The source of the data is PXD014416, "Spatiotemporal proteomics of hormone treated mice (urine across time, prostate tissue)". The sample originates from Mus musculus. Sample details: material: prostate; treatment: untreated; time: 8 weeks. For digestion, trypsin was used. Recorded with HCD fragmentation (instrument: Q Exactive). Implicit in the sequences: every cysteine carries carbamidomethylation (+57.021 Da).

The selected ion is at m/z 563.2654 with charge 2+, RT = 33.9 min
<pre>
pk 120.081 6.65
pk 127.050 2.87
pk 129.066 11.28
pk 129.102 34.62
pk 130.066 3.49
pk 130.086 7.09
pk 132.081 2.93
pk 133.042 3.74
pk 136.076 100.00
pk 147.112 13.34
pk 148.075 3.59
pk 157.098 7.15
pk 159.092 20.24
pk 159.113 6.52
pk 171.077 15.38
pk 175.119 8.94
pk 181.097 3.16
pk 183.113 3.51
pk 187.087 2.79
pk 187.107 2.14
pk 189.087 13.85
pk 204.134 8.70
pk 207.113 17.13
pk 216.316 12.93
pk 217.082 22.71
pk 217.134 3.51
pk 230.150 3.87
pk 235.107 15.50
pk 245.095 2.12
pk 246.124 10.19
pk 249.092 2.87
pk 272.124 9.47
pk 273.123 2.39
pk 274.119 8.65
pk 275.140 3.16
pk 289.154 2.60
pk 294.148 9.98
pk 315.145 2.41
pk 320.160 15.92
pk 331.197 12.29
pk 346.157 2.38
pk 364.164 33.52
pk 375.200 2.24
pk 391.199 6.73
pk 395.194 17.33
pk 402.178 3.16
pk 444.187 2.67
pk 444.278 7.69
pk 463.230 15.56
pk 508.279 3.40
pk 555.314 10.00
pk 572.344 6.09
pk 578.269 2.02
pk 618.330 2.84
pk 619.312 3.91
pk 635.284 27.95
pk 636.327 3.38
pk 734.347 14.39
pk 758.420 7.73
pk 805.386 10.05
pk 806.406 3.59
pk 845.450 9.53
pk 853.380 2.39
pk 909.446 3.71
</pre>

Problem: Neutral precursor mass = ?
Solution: M = (m/z − 1.00728) × 2 = 1124.516 Da.

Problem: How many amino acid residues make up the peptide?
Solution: Length: 9 residues.

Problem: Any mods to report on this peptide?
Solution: Yes, modified as follows: oxidation on M8.

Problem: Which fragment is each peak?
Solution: 147.112 is y1 +K, 294.148 is y2 +M(ox), 395.194 is y3 +T, 508.279 is y4 +I, 636.327 is y5 +Q, 909.446 is y7 +SW, 217.082 is b2 +TD, 129.102 is y1-H2O, 130.086 is y1-NH3, 230.150 is y2-CH4SO, 331.197 is y3-CH4SO, 444.278 is y4-CH4SO, 618.330 is y5-H2O, 619.312 is y5-NH3, 758.420 is y6-CH4SO, 805.386 is y6-NH3, 845.450 is y7-CH4SO, 189.087 is a2, 402.178 is int. SWQ, 159.092 is imm(W)

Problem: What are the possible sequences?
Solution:
* TDSWQITM(ox)K [99%]
Likely interfering peptide: GVYAVGDVCGK [z=2] - 157.098 is b2, 204.134 is y2, 320.160 is b3, 364.164 is y3, 391.199 is b4, 463.230 is y4, 635.284 is y6, 734.347 is y7